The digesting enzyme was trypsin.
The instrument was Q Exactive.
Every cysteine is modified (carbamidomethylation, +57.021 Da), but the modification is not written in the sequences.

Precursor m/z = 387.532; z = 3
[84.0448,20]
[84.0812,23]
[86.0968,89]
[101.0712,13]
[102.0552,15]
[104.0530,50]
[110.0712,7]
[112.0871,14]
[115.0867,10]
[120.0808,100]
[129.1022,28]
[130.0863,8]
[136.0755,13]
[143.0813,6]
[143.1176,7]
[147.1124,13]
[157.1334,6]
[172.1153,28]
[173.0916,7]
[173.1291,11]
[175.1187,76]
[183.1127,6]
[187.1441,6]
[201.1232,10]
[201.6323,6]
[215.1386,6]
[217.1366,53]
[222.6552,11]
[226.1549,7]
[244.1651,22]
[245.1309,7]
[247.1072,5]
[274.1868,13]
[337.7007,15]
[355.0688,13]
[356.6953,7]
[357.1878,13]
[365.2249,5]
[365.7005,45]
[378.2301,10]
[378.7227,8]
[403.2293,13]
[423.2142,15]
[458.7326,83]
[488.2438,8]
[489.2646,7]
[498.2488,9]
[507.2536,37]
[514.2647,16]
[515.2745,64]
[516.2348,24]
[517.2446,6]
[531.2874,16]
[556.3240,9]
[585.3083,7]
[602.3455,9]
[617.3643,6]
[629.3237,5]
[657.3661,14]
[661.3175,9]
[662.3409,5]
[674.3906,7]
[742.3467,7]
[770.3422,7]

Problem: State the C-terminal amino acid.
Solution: Arginine, R.

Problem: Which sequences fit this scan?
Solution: MLADQAEARR
Estimated probability: 99%

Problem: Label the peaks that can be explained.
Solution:
84.0448 Imm-E-H2O
86.0968 Imm-L/I
101.0712 Imm-Q
102.0552 Imm-E
104.0530 Imm-M
112.0871 Imm-R-NH3
175.1187 y1
201.6323 y3 2+
217.1366 a2
245.1309 b2
356.6953 y6-H2O 2+
357.1878 y6-NH3 2+
365.7005 y6 2+
423.2142 y7 2+
458.7326 y8 2+
515.2745 y9 2+
585.3083 y5-NH3

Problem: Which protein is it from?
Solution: Large ribosomal subunit protein eL19 (RpL19, P36241), residues 154 to 163.

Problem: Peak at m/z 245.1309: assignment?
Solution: m/z 245.1309 is assigned as b2, that is, the first 2 residues (ML), charge 1+.

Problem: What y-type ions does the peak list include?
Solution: y1, y3, y6, y7, y8 and y9.

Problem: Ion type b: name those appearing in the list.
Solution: b2.